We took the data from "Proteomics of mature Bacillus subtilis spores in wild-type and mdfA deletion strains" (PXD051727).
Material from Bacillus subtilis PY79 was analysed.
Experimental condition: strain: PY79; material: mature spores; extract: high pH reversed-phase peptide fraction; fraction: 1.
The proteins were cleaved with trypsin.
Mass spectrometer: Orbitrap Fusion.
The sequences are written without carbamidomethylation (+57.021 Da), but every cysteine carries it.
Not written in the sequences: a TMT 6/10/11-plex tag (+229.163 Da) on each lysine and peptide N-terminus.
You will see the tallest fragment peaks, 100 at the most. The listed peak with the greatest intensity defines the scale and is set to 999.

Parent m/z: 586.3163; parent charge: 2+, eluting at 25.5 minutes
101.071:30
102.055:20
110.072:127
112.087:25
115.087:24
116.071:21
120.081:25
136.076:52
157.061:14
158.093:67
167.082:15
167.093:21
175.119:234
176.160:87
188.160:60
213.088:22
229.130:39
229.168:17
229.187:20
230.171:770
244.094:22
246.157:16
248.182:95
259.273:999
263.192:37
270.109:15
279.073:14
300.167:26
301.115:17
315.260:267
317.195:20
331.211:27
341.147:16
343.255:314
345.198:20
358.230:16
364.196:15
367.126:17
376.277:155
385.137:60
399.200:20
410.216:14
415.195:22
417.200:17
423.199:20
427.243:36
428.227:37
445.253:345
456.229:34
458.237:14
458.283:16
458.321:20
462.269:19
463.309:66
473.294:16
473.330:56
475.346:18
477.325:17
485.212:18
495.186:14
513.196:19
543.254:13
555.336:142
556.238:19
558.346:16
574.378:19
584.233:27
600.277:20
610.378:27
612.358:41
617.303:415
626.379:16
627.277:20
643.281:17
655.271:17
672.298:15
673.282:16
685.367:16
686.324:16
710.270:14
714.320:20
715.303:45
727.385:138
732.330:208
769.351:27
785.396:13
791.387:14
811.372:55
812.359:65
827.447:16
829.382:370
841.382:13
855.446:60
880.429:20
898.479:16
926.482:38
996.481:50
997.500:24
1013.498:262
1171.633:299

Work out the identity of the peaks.
175.12: y1 +R | 246.16: y2 +A | 317.20: y3 +A | 445.25: y4 +Q | 617.30: y6 +GD | 732.33: y7 +N(deam) | 829.38: y8 +P | 415.20: y8++ | 343.26: b1 +L | 555.34: b3 +PN(deam) | 612.36: b4 +G | 727.39: b5 +D | 855.45: b6 +Q | 926.48: b7 +A | 158.09: y1-NH3 | 229.13: y2-NH3 | 300.17: y3-NH3 | 427.24: y4-H2O | 428.23: y4-NH3 | 543.25: y5-NH3 | 600.28: y6-NH3 | 714.32: y7-H2O | 715.30: y7-NH3 | 811.37: y8-H2O | 812.36: y8-NH3 | 315.26: a1 | 827.45: a6 | 1171.63: p | 213.09: int. PN(deam) | 244.09: int. DQ | 270.11: int. PN(deam)G | 301.12: int. GDQ | 385.14: int. PN(deam)GD | 513.20: int. PN(deam)GDQ | 584.23: int. PN(deam)GDQA | 101.07: Q immonium | 112.09: R-NH3 immonium | 230.17: tag ion

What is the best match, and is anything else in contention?
LPN(deam)GDQAAR [near certain, 99%]